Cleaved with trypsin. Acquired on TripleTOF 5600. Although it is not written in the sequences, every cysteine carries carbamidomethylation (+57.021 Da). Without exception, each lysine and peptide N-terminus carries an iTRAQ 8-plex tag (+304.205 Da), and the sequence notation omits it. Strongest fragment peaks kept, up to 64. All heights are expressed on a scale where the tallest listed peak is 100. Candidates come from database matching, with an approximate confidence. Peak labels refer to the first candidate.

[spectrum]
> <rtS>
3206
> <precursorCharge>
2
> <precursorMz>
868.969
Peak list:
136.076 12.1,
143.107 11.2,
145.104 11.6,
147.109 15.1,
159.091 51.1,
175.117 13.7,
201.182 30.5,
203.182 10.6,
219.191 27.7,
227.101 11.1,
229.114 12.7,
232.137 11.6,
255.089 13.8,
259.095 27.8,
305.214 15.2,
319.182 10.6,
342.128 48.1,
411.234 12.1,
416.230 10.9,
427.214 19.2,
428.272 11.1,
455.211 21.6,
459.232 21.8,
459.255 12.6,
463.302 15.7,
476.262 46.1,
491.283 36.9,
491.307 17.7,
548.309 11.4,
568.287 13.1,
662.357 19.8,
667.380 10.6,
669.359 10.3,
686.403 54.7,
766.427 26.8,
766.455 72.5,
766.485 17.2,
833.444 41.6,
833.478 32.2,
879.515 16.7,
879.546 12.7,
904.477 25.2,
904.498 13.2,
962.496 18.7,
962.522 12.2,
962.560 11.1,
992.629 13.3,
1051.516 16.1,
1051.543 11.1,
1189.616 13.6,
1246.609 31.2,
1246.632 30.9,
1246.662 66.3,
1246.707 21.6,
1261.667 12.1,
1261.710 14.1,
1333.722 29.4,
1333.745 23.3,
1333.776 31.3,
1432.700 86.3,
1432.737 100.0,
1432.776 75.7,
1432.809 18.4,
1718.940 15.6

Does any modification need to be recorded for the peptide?
No, nothing to report.

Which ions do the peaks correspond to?
175.117 -> y1 +R; 232.137 -> y2 +G; 476.262 -> y4 +PF; 686.403 -> y6 +PL; 833.478 -> y7 +F; 962.522 -> y8 +E; 1189.616 -> y10 +NI; 1246.662 -> y11 +G; 491.283 -> b1 +W; 548.309 -> b2 +G; 662.357 -> b3 +N; 904.477 -> b5 +IE; 1051.543 -> b6 +F; 1261.667 -> b8 +PL; 459.232 -> y4-NH3; 669.359 -> y6-NH3; 463.302 -> a1; 159.091 -> immonium W

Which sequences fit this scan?
WGNIEFPLPFGR
Probability correct: 99%

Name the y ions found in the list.
y1, y2, y4, y6, y7, y8, y10 and y11.

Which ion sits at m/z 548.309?
The ion b2 accounts for m/z 548.309: the first 2 residues (WG), charge 1+.

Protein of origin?
ATP citrate synthase (Ahy_A06g027290, A0A445CN78), residues 230 to 241; the same sequence is also encoded elsewhere (other genes: 1).